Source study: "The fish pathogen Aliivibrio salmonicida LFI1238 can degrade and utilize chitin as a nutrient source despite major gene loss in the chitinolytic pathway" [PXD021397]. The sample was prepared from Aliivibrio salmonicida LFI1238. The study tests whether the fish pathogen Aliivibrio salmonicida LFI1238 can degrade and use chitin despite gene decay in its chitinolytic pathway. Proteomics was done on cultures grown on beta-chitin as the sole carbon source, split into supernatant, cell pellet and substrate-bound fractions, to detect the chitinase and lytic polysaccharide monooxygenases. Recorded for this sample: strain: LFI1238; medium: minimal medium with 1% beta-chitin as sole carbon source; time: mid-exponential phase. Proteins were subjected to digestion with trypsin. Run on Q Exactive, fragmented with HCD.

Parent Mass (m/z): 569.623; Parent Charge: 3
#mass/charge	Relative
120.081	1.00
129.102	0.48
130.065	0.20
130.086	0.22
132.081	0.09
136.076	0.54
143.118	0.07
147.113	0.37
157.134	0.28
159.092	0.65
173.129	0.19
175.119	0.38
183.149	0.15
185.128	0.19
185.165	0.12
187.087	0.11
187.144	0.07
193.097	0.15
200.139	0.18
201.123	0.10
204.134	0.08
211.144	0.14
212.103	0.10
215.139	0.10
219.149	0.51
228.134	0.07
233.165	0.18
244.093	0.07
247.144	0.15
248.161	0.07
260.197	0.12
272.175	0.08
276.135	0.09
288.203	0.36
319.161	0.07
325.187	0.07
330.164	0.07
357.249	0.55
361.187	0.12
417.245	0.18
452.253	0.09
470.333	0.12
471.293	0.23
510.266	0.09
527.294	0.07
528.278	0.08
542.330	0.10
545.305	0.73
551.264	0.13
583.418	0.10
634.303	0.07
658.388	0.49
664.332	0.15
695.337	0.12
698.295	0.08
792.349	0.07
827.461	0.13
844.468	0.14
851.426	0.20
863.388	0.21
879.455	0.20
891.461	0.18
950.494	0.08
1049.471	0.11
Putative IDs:
* KFNEESGAWLQEIR 99%
Elemental formula: C76H115N21O24 | Calculated mass: 1705.8424 Da | Intensity explained: 35% | Bonds covered: 7 of 13 | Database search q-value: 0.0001 | Protein: Chaperone SurA (surA, B6EL50) | Position in protein: 405-418 | Taxon: Aliivibrio salmonicida | Residues whose order the peaks leave open: K1-G7
Marked peaks:
imm(F): 120.081
imm(W): 159.092
y1: 175.119
y2: 288.203
y3: 417.245
y4-H2O: 527.294
y4-NH3: 528.278
y4: 545.305
y5: 658.388
b7: 792.349
y6: 844.468
b8: 863.388
b9: 1049.471
Another precursor seems to contribute: FVNIVM[+15.9949]VDGK, 2+, precursor 569.30. Ions: y1 147.113, y2 204.134, b2 247.144, y3 319.161, b3 361.187, y6 664.332, y8 891.461